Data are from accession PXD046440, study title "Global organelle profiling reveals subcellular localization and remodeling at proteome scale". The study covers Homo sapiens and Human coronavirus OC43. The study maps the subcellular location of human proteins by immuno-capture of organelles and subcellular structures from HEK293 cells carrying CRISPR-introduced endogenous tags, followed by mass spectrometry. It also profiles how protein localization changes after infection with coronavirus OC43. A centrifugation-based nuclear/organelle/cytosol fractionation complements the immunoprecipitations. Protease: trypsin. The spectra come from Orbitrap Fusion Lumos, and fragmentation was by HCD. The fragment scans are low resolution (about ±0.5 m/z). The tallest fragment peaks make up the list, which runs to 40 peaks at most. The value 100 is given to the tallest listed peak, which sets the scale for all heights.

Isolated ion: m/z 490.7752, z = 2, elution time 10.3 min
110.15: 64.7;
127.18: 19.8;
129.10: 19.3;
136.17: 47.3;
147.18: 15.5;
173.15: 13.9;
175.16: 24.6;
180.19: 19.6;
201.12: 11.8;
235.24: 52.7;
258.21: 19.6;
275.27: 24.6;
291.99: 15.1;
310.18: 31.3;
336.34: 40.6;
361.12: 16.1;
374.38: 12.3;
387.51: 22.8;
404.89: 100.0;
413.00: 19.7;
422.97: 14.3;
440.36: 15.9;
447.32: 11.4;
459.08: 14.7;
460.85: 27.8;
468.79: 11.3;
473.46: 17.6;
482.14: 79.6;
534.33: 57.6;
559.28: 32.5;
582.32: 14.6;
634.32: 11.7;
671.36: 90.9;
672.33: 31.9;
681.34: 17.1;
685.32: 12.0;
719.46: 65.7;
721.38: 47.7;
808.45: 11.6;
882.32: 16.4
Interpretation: TAHHFVIR
Certainty: almost certain
Other candidates: n/a
Modifications: none
Monoisotopic mass: 979.5352 Da
Error: +0.7 ppm
Intensity explained: 48%
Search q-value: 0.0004
Protein: Hamartin (TSC1, Q92574)
Residues: 615-622
Protein's organism: Homo sapiens
Peaks accounted for:
- 175.16: y1
- 534.33: y4
- 671.36: y5
- 336.34: y5++
- 808.45: y6
- 404.89: y6++
- 440.36: y7++
- 173.15: b2
- 310.18: b3
- 447.32: b4
- 482.14: precursor-H2O++
- 110.15: immonium H
- 672.33: y5 isotope